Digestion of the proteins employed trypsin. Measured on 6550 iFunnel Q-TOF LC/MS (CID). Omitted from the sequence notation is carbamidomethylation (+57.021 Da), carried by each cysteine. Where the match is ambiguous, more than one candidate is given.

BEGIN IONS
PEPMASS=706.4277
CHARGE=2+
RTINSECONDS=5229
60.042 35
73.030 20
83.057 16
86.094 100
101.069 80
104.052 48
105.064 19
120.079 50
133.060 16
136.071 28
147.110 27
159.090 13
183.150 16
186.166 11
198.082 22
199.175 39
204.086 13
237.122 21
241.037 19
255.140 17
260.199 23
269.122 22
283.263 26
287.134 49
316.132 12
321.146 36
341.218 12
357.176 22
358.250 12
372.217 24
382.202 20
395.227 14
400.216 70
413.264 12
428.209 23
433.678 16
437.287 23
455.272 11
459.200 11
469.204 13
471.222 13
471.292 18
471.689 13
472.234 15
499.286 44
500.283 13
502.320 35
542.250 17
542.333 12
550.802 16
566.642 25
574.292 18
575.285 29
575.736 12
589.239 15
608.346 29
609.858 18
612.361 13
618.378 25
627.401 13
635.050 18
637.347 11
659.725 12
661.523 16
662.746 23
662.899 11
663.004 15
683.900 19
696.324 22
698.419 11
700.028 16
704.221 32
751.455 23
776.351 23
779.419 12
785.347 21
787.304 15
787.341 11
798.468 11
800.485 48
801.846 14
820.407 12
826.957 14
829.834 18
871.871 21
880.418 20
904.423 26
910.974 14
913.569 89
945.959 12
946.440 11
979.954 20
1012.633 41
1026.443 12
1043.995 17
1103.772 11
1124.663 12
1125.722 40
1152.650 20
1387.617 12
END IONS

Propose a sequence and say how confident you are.
ASQLVLNAIEILK (0.99)

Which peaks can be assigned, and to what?
260.20 -> y2, 502.32 -> y4, 800.49 -> y7, 913.57 -> y8, 1012.63 -> y9, 1125.72 -> y10, 627.40 -> y11++, 287.13 -> b3, 400.22 -> b4, 499.29 -> b5, 612.36 -> b6, 1152.65 -> b11, 618.38 -> y11-H2O++, 269.12 -> b3-H2O, 382.20 -> b4-H2O, 471.29 -> a5, 1124.66 -> a11, 341.22 -> int QLV, 86.09 -> immonium L/I, 101.07 -> immonium Q

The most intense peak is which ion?
m/z 86.094 is labelled immonium L/I, which refers to the immonium ion of leucine or isoleucine.